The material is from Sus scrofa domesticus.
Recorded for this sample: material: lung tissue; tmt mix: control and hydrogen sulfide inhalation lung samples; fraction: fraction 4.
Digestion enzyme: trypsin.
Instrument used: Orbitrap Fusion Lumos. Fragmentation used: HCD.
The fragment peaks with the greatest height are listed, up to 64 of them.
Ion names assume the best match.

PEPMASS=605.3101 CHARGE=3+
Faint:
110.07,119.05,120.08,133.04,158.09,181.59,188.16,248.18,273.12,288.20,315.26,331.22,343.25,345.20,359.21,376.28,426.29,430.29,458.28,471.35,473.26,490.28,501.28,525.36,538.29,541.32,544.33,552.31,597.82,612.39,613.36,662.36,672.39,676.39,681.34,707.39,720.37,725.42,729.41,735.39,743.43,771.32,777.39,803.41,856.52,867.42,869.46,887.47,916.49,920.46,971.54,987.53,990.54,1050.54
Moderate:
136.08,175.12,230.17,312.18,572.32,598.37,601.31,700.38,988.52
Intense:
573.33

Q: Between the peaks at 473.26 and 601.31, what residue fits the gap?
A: The difference is 128.05, which corresponds to glutamine (Q), residue mass 128.06.

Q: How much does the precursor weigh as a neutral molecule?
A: First m/z − 1.00728, then × 3: 1812.908 Da.

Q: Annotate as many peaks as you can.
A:
- 175.12: y1 +R
- 288.20: y2 +I
- 662.36: y6
- 359.21: b1 +[TMT6plex]-E
- 473.26: b3 +GG
- 601.31: b4 +Q
- 700.38: b5 +V
- 920.46: b7 +YG
- 158.09: y1-NH3
- 598.37: y6-CH4SO
- 729.41: y7-CH4SO
- 887.47: y9-CH4SO
- 1050.54: y10-CH4SO
- 331.22: a1
- 672.39: a5
- 136.08: imm Y
- 230.17: intact tag

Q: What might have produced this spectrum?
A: [TMT6plex]-EGGQVYGTMGGM[Oxidation]LIR - probable; [TMT6plex]-EGGQVYGTM[Oxidation]GGMLIR - unlikely
Positional isomers that this scan does not fully resolve.

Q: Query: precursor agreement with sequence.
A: theoretical_mz=605.3095; error=+1.1 ppm.